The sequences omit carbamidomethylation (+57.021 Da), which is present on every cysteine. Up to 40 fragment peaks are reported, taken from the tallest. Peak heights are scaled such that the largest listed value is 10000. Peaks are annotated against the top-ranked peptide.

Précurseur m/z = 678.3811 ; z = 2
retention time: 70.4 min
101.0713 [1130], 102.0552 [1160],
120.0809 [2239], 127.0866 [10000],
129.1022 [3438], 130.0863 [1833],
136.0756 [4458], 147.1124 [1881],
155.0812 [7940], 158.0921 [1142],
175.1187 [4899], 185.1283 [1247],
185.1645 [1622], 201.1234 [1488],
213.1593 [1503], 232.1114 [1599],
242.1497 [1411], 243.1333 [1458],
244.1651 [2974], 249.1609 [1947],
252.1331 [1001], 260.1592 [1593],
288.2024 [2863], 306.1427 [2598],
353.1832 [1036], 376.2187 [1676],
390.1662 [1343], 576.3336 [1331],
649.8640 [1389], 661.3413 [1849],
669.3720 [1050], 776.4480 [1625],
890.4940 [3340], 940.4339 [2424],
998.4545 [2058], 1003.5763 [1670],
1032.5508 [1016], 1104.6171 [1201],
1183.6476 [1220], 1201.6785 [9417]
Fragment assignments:
m/z 101.0713: imm. Q
m/z 127.0866: a2+
m/z 129.1022: y1-H2O+
m/z 130.0863: y1-NH3+
m/z 147.1124: y1+
m/z 155.0812: b2+
m/z 201.1234: internal SL
m/z 252.1331: b3+
m/z 353.1832: b4+
m/z 376.2187: y3+
m/z 576.3336: y5+
m/z 649.8640: y12++
m/z 669.3720: prec-H2O++
m/z 776.4480: y7+
m/z 890.4940: y8+
m/z 1003.5763: y9+
m/z 1104.6171: y10+
m/z 1201.6785: y11+
Leading candidate: GPPTLNSLSLTQK
ID confidence: 99%
Close rivals: none in contention
Mods: none | Precursor mass error: +1.5 ppm | Matched intensity: 54%

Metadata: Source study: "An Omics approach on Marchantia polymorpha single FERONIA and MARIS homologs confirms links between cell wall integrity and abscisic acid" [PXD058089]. organism=Marchantia polymorpha. Experimental condition: run type: fraction series; material: thallus with rhizoids; pooled conditions: Tak-1, Tak-2, Mpfer-1, Mpmri-1; extract: strong cation exchange fractionation; fraction: SCX fraction 5. Protein cleavage by trypsin. Acquired on Q Exactive Plus with HCD.